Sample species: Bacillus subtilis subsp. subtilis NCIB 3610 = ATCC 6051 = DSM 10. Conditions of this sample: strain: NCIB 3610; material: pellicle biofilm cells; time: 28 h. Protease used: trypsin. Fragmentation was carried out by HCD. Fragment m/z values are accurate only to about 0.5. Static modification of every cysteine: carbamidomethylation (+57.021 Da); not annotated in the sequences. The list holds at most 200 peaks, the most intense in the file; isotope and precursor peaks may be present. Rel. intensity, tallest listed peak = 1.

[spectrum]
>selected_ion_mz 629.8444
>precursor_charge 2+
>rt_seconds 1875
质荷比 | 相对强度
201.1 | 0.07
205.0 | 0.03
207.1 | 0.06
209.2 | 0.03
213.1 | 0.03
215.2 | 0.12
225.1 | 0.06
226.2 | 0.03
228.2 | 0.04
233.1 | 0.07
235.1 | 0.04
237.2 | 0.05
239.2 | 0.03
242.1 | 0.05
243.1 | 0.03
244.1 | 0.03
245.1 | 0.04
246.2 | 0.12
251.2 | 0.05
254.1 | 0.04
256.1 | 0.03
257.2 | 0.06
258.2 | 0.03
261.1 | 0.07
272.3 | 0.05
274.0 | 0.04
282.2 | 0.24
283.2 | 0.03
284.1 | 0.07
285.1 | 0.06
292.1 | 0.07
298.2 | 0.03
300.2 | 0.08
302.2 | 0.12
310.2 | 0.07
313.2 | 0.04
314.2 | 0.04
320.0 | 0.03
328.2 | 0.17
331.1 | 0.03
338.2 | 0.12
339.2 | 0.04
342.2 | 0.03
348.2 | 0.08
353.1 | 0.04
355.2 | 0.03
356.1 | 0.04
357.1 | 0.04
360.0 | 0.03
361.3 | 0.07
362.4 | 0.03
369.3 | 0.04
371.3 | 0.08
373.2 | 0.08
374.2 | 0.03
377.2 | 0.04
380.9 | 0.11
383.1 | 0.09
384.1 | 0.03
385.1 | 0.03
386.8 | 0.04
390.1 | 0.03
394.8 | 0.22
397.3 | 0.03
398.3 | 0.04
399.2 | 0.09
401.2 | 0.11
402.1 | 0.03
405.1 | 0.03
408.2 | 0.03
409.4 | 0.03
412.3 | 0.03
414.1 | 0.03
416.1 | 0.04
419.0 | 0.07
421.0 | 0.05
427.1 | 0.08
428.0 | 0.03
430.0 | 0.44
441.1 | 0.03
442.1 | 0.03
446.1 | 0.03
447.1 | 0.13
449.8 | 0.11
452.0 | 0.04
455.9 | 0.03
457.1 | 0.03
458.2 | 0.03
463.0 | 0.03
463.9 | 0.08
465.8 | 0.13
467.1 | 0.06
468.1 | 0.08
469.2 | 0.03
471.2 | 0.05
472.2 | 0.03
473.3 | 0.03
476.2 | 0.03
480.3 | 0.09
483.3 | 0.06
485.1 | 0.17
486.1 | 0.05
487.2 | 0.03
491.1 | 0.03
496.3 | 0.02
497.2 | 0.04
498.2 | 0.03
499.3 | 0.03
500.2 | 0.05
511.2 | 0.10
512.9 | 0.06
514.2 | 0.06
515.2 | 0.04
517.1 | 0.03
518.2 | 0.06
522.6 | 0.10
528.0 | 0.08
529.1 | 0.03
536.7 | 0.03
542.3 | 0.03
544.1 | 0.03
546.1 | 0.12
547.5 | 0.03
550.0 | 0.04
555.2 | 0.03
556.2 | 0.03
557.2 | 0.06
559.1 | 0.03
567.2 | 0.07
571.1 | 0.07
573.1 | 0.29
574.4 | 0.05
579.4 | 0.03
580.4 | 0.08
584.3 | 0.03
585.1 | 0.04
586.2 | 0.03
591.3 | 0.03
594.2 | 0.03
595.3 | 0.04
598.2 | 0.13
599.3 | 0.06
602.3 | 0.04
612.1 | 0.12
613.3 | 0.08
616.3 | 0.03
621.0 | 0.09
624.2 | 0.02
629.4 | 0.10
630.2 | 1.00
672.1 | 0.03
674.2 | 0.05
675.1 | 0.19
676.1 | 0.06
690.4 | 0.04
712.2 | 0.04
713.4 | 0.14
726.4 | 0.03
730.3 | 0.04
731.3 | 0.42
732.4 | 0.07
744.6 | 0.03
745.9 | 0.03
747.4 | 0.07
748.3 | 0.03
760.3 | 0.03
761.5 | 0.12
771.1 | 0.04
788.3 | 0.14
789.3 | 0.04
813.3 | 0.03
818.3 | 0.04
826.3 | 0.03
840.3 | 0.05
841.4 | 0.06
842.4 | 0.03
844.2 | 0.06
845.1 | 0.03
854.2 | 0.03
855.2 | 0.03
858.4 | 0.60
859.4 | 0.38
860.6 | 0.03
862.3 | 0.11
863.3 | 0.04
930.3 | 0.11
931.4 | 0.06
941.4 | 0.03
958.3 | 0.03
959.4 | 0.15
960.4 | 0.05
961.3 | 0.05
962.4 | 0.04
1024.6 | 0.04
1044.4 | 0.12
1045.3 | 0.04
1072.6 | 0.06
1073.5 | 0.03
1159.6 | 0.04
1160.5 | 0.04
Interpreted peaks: [(261.1, "y2"), (348.2, "y3"), (485.1, "y4"), (598.2, "y5"), (858.4, "y7"), (430.0, "y7 2+"), (959.4, "y8"), (1072.6, "y9"), (1159.6, "y10"), (300.2, "b3"), (401.2, "b4"), (467.1, "y4-H2O"), (468.1, "y4-NH3"), (840.3, "y7-H2O"), (941.4, "y8-H2O"), (282.2, "b3-H2O"), (383.1, "b4-H2O"), (373.2, "a4"), (480.3, "y8 2+ or b5-H2O"), (621.0, "p-H2O 2+"), (384.1, "b4-H2O isotope"), (402.1, "b4 isotope"), (469.2, "y4-NH3 isotope"), (486.1, "y4 isotope"), (599.3, "y5 isotope"), (859.4, "y7 isotope"), (960.4, "y8 isotope"), (1073.5, "y9 isotope")]
Likeliest peptide: VSLTPYLHSNK (confidence 99%)
Mods: none | Chemical formula: C57H91N15O17 | Theoretical neutral mass: 1257.6717 Da | From protein: UPF0759 protein YunF (yunF, O32135) | Location: 94-104 | Taxon: Bacillus subtilis | Order not shown by the fragments: P5-Y6, N10-K11